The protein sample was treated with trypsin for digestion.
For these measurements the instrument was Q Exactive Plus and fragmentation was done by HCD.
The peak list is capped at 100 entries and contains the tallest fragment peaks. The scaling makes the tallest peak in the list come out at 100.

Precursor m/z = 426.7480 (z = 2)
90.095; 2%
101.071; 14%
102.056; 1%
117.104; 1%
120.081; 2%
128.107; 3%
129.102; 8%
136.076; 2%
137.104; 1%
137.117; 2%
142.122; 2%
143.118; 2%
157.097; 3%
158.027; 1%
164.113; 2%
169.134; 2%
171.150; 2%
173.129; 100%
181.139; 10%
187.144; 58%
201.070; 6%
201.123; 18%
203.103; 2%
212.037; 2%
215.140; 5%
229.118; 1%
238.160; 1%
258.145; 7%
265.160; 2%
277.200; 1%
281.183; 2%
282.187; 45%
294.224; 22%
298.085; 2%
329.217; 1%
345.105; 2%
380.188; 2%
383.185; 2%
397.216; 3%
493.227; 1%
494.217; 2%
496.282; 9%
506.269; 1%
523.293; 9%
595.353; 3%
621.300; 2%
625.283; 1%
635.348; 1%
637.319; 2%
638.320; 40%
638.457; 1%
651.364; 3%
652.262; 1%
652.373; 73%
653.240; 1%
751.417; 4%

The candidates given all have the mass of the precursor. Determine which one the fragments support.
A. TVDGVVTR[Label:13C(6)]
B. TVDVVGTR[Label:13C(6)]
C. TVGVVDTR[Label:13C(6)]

Answer: C
Matched b and y ions by option: 4 for A, 4 for B and 8 for C.

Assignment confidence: confident
Fragment assignments: {"int. VG-CO": 129.10, "int. VG": 157.10, "y1-NH3": 164.11, "a2": 173.13, "y1": 181.14, "b2": 201.12, "b3": 258.15, "y2-NH3": 265.16, "y2": 282.19, "y3-NH3": 380.19, "y3": 397.22, "y4": 496.28, "y5": 595.35, "y6-NH3": 635.35, "y6": 652.37}